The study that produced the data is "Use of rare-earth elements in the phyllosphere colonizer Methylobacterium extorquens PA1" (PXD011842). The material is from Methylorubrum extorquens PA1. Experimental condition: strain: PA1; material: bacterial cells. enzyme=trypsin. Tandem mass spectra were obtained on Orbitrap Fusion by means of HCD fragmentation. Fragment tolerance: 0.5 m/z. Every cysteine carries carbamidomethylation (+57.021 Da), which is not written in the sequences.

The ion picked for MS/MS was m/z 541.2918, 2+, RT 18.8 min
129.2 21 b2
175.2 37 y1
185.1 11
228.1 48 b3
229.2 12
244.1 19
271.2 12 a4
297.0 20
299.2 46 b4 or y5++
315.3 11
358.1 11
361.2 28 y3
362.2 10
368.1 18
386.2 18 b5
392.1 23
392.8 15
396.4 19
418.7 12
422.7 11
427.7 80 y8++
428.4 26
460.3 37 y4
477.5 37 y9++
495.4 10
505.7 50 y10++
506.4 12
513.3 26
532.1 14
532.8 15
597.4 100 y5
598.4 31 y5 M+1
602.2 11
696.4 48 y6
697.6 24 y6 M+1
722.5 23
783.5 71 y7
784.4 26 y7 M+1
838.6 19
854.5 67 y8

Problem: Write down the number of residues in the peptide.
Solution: 11 residues long.

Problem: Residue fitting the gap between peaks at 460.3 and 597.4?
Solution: They sit 137.1 apart, and that matches histidine (H) (residue mass 137.1).

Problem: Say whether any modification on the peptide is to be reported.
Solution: Negative.

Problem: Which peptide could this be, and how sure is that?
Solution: AGVASVHVADR - 0.99

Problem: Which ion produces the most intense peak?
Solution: The peak at m/z 597.4 is y5: the last 5 residues (HVADR), charge 1+.